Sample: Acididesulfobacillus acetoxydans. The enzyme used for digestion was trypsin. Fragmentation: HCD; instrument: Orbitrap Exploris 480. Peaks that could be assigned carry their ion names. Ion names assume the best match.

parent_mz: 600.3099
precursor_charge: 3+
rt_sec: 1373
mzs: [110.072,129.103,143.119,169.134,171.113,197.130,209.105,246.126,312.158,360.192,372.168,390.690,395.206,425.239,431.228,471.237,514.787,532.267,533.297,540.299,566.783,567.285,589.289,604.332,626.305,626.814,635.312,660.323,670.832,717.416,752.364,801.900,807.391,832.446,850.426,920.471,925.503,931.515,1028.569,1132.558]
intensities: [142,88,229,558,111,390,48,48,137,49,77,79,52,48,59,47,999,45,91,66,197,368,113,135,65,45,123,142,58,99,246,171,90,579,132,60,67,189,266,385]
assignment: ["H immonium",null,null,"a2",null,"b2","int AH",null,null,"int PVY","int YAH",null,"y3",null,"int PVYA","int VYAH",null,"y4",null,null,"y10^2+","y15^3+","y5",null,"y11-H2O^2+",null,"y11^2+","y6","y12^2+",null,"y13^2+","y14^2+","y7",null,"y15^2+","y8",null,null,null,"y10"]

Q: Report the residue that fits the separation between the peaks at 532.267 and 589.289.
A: The residue mass of glycine (G) is 57.021, which matches the gap of 57.022.

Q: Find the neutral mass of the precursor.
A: 1797.908 Da, from (m/z − 1.00728) × 3.

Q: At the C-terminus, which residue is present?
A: It is arginine (R).

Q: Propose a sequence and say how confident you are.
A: VPVYAHPDLFAGHYGR 99%
Probably mixed in: AVPVDLASGIEK, charge 2, m/z 599.84; its peaks: 171.113 [b2], 533.297 [y5], 604.332 [y6], 717.416 [y7], 832.446 [y8], 931.515 [y9], 1028.569 [y10]